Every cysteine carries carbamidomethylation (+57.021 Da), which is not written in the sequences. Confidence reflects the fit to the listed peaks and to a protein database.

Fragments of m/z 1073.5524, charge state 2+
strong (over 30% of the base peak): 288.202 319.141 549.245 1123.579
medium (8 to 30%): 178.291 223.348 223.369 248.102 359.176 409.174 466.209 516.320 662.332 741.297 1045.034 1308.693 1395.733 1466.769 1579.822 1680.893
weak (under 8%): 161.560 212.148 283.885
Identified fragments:
  288.202 y2 +LR
  516.320 y4 +ID
  1123.579 y9
  1308.693 y11 +GK
  1395.733 y12 +S
  1466.769 y13 +A
  1579.822 y14 +L
  1680.893 y15 +T
  248.102 b2 +(carb)-FG
  319.141 b3 +A
  466.209 b4 +F
  549.245 b5-H2O
  662.332 b6-H2O
Interpretation: (carb)-FGAFTLASGKPSPYYIDLR (85%); else other (15%)
Elemental formula: C101H148N24O28
Monoisotopic mass: 2145.0895 Da
Precursor error: +0.4 ppm
Intensity explained: 77%
Cleavages seen: 10 of 18
Protein match: Orotate phosphoribosyltransferase (pyrE, A0A060HR74)
Residues: 23-41
Stretches of unproven order: F1-G2, G9-K10, P11-Y15, I16-D17, L18-R19

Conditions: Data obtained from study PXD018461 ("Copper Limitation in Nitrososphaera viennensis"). The specimen is from Nitrososphaera viennensis EN76. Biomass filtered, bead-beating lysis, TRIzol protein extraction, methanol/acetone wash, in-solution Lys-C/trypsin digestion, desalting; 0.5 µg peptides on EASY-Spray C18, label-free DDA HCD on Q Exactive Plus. Recorded for this sample: strain: EN76; material: cells; treatment: copper limitation (TETA chelator); time: 13 days; extract: TRIzol protein extract. Proteins were proteolysed with trypsin. Acquisition was done on Q Exactive Plus. These are deconvoluted peaks, so an ion of higher charge, the precursor included, can appear at its 1+ m/z.